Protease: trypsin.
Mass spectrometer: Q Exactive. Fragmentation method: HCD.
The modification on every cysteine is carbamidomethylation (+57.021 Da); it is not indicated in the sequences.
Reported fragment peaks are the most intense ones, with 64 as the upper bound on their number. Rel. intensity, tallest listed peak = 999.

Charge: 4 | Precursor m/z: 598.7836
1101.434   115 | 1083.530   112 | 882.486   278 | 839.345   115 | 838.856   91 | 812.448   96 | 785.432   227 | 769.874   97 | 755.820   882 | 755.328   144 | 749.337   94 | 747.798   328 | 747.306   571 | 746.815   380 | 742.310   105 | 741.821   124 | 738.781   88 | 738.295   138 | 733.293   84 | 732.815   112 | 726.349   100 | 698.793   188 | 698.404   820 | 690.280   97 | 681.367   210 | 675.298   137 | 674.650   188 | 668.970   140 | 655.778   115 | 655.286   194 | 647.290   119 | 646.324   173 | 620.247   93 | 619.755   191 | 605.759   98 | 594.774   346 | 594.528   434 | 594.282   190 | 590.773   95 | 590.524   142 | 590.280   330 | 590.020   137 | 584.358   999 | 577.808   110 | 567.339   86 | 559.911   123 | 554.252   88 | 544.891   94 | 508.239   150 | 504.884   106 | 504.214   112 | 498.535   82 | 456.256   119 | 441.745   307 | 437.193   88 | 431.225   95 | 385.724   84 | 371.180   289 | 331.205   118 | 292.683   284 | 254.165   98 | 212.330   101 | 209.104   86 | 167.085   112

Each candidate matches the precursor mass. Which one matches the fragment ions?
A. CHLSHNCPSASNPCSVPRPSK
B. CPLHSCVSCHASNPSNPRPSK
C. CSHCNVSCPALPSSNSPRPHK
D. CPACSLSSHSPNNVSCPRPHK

Option B.

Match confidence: 0.99
Peak annotations:
y5+	584.358
b13++	755.820
y6+	698.404
b13-NH3++	747.306
parent-NH3++++	594.528
b13-H2O++	746.815
parent-NH3++++ isotope	594.774
y8++	441.745
b3+	371.180
y5++	292.683
y8+	882.486
y7+	785.432
y6-NH3+	681.367
b11++	655.286
b10++	619.755
parent-H2O++++	594.282
b12++	698.793
y18+++	674.650
y12++	646.324
b4+	508.239
y3+	331.205
b15-NH3++	839.345
b9+	1101.434
b13+++	504.214
y11++	577.808
y13++	726.349
internal PR	254.165
y14++	769.874
y12+++	431.225
b20+++	749.337
b15-H2O++	838.856
b11+++	437.193
y5-NH3+	567.339
internal HA	209.104